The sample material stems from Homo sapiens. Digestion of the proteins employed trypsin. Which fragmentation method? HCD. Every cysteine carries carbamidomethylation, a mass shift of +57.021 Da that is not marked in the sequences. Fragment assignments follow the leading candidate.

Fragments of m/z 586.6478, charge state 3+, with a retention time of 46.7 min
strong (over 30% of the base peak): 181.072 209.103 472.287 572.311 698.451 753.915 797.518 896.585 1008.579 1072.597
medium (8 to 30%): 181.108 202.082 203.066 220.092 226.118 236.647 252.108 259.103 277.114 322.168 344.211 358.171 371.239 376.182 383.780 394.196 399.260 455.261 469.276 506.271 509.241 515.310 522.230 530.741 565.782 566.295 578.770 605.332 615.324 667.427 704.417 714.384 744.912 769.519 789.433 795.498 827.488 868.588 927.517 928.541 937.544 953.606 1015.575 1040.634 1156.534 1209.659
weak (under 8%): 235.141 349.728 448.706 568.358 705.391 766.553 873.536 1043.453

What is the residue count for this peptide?
16 amino acid residues.

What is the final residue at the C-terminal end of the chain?
It is arginine (R).

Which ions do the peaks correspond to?
ion	m/z
y(4)	472.287
y(4)++	236.647
y(6)	698.451
y(6)++	349.728
y(7)	827.488
y(8)	928.541
y(9)	1015.575
y(10)	1072.597
y(11)	1209.659
y(11)++	605.332
y(13)++	705.391
y(14)++	753.915
y(15)++	789.433
b(1)	181.072
b(2)	252.108
b(10)++	530.741
y(4)-NH3	455.261
y(14)-H2O++	744.912

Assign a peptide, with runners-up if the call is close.
[Carbamyl]-HAPSLHGSTELLPLSR
Conf.: 99%

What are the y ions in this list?
y4, y6, y7, y8, y9, y10, y11, y13, y14 and y15.